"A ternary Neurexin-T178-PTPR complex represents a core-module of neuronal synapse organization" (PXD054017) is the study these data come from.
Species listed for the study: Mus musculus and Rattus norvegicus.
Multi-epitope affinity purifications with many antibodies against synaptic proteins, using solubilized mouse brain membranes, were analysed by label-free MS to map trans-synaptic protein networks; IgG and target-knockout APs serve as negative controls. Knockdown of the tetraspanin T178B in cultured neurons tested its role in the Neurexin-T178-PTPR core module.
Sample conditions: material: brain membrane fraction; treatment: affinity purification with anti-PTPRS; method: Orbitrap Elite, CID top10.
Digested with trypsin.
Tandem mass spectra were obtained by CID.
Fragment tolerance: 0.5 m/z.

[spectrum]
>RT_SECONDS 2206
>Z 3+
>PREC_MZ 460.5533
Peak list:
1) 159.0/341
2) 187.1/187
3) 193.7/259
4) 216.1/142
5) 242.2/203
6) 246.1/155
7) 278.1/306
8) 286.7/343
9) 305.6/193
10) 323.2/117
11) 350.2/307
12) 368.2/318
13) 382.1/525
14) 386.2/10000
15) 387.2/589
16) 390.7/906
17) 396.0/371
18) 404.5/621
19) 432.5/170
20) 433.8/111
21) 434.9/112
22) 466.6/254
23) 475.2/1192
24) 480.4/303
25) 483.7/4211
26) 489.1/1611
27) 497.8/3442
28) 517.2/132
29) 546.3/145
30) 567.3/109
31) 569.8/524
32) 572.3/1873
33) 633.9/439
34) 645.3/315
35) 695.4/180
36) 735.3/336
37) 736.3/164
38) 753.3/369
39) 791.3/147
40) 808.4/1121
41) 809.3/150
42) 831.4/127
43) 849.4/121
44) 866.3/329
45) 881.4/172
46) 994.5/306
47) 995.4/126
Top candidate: IKC(cam)DQYWPNR (0.99)
Formula: C61H90N18O17S
Monoisotopic mass: 1378.6452 Da
Mass error: -5.2 ppm
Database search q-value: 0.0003
Protein: Receptor-type tyrosine-protein phosphatase S (Ptprs, B0V2N1)
Taxon: Mus musculus
Neutral mass: 1378.638 Da
Residues whose order the peaks leave open: C3-D4, P8-R10
Peak annotations: y3 (386.2), b7++ (497.8), y4 (572.3), b6 (808.4), b6++ (404.5), y3 iso1 (387.2), y8++ (569.8), y9++ (633.9), y4++ (286.7), Imm-W (159.0), y5 (735.3), b5 (645.3), b7 (994.5), y3++ (193.7), b2 (242.2), y5 iso1 (736.3), b6 iso1 (809.3), b4 (517.2), b7 iso1 (995.4)